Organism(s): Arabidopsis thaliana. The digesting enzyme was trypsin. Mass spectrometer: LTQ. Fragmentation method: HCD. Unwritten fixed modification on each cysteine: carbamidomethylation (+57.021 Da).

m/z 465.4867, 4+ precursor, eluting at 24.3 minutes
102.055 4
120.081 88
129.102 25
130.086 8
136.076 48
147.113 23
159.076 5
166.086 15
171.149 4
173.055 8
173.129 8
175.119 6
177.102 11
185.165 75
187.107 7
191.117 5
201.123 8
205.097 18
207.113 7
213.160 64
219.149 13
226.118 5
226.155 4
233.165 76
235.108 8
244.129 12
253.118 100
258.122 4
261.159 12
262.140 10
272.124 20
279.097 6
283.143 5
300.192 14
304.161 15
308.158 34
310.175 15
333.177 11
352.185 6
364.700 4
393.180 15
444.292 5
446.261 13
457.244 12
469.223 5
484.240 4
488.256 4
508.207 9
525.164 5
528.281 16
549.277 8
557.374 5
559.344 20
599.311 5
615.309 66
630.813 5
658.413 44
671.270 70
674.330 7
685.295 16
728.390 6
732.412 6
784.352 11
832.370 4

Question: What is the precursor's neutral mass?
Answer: 1857.918 Da, where the mass equals 4 times (m/z − 1.00728).

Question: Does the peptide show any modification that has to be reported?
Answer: Modifications to report: none.

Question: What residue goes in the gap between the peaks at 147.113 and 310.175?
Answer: Spacing 163.062 -> tyrosine (Y), residue mass 163.063.

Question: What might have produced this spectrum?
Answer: {"KPEEINKEEYAAFYK": "confident, 99%"}

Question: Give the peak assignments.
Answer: y1 (147.113) | y2 (310.175) | y3 (457.244) | y4 (528.281) | b2 (226.155) | b4 (484.240) | b9 2+ (549.277) | b10 2+ (630.813) | y1-H2O (129.102) | y1-NH3 (130.086) | imm(E) (102.055) | imm(F) (120.081) | imm(Y) (136.076)